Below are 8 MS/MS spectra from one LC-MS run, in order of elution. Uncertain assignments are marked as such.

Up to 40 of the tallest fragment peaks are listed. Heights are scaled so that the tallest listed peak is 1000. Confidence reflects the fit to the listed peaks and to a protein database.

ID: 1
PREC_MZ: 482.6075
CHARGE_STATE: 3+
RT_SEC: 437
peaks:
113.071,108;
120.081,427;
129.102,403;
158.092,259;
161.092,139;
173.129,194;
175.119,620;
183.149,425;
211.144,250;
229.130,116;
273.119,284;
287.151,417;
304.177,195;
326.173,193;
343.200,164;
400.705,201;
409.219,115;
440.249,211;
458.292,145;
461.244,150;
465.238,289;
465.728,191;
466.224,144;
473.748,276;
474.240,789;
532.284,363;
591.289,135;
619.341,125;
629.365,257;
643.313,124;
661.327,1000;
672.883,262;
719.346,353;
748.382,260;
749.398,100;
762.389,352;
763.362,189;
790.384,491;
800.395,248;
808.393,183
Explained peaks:
458.292 y(8)++
629.365 y(11)++ +DQV
672.883 y(12)++ +S
129.102 y(1)-H2O
161.092 a(2)
Proposed sequence: TSDQVLADRGKKK
Confidence: probable, 90%
Other candidates: none
Looks chimeric with: FREASQAR, charge 2, m/z 482.75; its peaks: y(1) 175.119, b(2) 304.177, y(4) 461.244, y(5) 532.284, b(5) 591.289, y(6) 661.327, b(6) 719.346, b(7) 790.384

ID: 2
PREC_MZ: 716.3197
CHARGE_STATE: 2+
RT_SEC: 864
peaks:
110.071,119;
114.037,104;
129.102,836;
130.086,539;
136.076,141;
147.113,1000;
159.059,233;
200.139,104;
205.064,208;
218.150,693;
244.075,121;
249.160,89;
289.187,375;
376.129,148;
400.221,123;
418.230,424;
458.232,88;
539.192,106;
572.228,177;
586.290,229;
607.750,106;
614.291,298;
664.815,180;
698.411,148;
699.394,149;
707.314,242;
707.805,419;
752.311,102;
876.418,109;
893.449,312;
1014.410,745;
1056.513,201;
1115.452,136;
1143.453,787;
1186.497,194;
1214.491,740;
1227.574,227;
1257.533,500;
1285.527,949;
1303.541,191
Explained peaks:
147.113 y(1) +K
218.150 y(2) +A
289.187 y(3) +A
418.230 y(4) +E
893.449 y(8)
1056.513 y(9) +Y
1227.574 y(11) +GN
614.291 y(11)++
664.815 y(12)++ +T
205.064 b(2) +CT
376.129 b(4) +GN
539.192 b(5) +Y
752.311 b(7) +GR
1014.410 b(9) +FD
1143.453 b(10) +E
572.228 b(10)++
1214.491 b(11) +A
607.750 b(11)++
1285.527 b(12) +A
129.102 y(1)-H2O
130.086 y(1)-NH3
200.139 y(2)-H2O
400.221 y(4)-H2O
876.418 y(8)-NH3
244.075 b(3)-H2O
1115.452 a(10)
1186.497 a(11)
1257.533 a(12)
707.314 prec-H2O++
707.805 prec-NH3++
136.076 imm. Y
Proposed sequence: CTGNYGRFDEAAK
Confidence: secure, 99%
Other candidates: none

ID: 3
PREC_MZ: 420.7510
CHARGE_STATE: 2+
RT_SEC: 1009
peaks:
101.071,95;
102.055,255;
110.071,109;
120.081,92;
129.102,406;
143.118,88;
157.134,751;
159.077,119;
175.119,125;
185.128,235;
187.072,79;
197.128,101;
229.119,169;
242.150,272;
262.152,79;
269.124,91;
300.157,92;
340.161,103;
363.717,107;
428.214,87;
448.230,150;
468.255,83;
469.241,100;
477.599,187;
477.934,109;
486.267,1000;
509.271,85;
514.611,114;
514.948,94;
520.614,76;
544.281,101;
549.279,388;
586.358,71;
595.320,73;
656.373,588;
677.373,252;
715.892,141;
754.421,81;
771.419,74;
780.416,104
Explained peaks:
486.267 y(5)
656.373 y(7) +GL
185.128 b(2) +AI
242.150 b(3) +G
129.102 y(1)-H2O
469.241 y(5)-NH3
677.373 b(8)-NH3
157.134 a(2)
269.124 internal PGN
340.161 internal PGNA
Proposed sequence: AIGLPGNAK
Confidence: probable, 90%
Other candidates: none
Looks chimeric with: IDAQLESGDRKPIKTWSR, charge 5, m/z 420.83; its peaks: y(1) 175.119, b(2) 229.119, y(2) 262.152, b(3) 300.157, b(4) 428.214, y(3) 448.230, y(4) 549.279

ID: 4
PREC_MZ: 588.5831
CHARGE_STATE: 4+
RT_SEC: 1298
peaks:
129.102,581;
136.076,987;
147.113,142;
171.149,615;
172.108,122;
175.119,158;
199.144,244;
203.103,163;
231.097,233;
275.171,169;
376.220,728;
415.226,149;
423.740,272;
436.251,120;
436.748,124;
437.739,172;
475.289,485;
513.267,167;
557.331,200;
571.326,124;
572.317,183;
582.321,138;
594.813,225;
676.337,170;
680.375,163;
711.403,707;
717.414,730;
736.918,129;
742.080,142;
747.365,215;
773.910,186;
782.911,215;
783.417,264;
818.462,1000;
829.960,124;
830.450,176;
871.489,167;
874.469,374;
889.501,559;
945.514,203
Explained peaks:
175.119 y(1) +R
680.375 y(12)++
736.918 y(13)++ +L
829.960 y(14)++ +W
945.514 b(18)-NH3++
Proposed sequence: KTAIAHAWLTEGSGRITINRR
Confidence: uncertain, 60%
Other candidates: none
Looks chimeric with: VVKTEPGYATELVTQK, charge 3, m/z 588.33; its peaks: y(1) 147.113, b(2) 199.144, y(2) 275.171, y(3) 376.220, y(4) 475.289, b(5) 557.331, b(7) 711.403, y(6) 717.414, y(7) 818.462, b(8) 874.469, y(8) 889.501

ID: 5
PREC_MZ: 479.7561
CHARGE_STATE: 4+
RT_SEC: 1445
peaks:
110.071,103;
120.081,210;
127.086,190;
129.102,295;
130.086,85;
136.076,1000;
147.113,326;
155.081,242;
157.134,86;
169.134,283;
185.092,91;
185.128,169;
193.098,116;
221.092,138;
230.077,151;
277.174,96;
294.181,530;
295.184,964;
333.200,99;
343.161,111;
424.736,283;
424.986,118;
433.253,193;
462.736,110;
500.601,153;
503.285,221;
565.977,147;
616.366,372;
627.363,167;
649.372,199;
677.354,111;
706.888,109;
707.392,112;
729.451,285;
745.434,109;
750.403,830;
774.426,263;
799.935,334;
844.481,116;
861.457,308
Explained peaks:
147.113 y(1) +K
745.434 y(7)
649.372 y(12)++
433.253 y(12)+++
706.888 y(13)++ +D
750.403 y(14)++ +S
500.601 y(14)+++
799.935 y(15)++ +V
565.977 y(16)+++ +P
424.736 y(16)++++
221.092 b(2) +YG
129.102 y(1)-H2O
130.086 y(1)-NH3
193.098 a(2)
136.076 imm. Y
424.986 y(16)++++ 13C
707.392 y(13)++ 13C
Proposed sequence: YGPVSDGRLPEGAGKWVK
Confidence: probable, 90%
Other candidates: none

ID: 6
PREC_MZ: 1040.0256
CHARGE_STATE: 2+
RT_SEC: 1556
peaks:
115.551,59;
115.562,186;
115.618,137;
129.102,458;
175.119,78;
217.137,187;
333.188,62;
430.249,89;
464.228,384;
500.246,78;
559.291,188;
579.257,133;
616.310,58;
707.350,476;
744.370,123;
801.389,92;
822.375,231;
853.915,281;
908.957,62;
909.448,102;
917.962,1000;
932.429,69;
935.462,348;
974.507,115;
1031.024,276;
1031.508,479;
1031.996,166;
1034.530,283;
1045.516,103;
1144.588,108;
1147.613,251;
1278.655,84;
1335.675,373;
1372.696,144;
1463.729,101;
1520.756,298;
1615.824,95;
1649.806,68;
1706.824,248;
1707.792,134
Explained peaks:
175.119 y(1) +R
333.188 y(3) +SA
464.228 y(4) +M
579.257 y(5) +D
707.350 y(6) +K
822.375 y(7) +D
935.462 y(8) +L
1034.530 y(9) +V
1147.613 y(10) +L
1278.655 y(11) +M
1335.675 y(12) +G
1463.729 y(13) +Q
1520.756 y(14) +G
1649.806 y(15) +E
1706.824 y(16) +G
853.915 y(16)++
917.962 y(17)++ +K
974.507 y(18)++ +I
430.249 b(4)
559.291 b(5) +E
616.310 b(6) +G
744.370 b(7) +Q
801.389 b(8) +G
932.429 b(9) +M
1045.516 b(10) +L
1144.588 b(11) +V
1372.696 b(13) +LD
1615.824 b(15) +KD
908.957 y(17)-H2O++
909.448 y(17)-NH3++
217.137 a(2)
1031.024 prec-H2O++
1031.508 prec-NH3++
Proposed sequence: MIKGEGQGMLVLDKDMSAR
Confidence: secure, 99%
Other candidates: none

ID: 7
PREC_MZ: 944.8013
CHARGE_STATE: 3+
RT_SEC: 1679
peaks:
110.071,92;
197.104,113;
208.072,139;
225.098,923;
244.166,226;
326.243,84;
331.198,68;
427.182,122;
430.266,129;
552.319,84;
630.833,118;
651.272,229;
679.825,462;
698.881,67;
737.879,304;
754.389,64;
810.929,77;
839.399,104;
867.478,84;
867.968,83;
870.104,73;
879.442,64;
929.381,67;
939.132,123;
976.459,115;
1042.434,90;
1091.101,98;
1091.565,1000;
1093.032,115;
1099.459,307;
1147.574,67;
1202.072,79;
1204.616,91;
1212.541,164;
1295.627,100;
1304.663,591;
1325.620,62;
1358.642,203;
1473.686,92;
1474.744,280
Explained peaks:
244.166 y(2) +PK
331.198 y(3) +S
430.266 y(4) +V
839.399 y(7) +YMD
976.459 y(8) +H
1358.642 y(12)
679.825 y(12)++
1473.686 y(13) +D
630.833 b(11)++
1474.744 b(13) +VD
737.879 b(13)++
879.442 b(16)++ +PAD
1202.072 b(21)++
939.132 prec-NH3+++
110.071 imm. H
Proposed sequence: VTAREKGEFIEVDPADVHYMDVSPK
Confidence: probable, 90%
Other candidates: none

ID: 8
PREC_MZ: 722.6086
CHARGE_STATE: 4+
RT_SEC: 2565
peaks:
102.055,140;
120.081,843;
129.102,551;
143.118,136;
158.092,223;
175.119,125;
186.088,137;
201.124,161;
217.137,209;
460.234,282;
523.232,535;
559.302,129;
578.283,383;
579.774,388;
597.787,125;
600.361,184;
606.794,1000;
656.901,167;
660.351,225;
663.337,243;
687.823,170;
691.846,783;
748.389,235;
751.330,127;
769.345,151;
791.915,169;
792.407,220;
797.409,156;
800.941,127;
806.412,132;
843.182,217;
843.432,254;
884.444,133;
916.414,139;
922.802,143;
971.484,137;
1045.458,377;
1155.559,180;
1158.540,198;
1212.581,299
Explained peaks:
175.119 y(1) +R
460.234 y(4) +GPM
559.302 y(5) +V
660.351 y(6) +T
797.409 y(7) +H
884.444 y(8) +S
1155.559 y(11) +PSS
578.283 y(11)++
1212.581 y(12) +G
606.794 y(12)++
663.337 y(13)++ +I
691.846 y(14)++ +G
748.389 y(15)++ +I
769.345 b(6)
916.414 b(7) +F
1045.458 b(8) +E
523.232 b(8)++
1158.540 b(9) +L
579.774 b(9)++
158.092 y(1)-NH3
597.787 y(12)-H2O++
751.330 b(6)-H2O
687.823 b(11)-H2O++
201.124 internal SI
102.055 imm. E
120.081 imm. F
Proposed sequence: MHHYSIFELFSIGIGPSSSHTVGPMR
Confidence: secure, 99%
Other candidates: none

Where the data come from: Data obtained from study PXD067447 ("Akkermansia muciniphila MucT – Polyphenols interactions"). Derived from Akkermansia muciniphila ATCC BAA-835. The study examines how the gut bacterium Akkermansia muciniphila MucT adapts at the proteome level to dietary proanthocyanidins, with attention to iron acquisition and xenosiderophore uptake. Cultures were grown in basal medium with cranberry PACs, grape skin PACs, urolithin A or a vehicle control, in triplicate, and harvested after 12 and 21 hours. The protein sample was treated with trypsin for digestion. Tandem mass spectra were obtained on Orbitrap Exploris 480 by means of HCD fragmentation.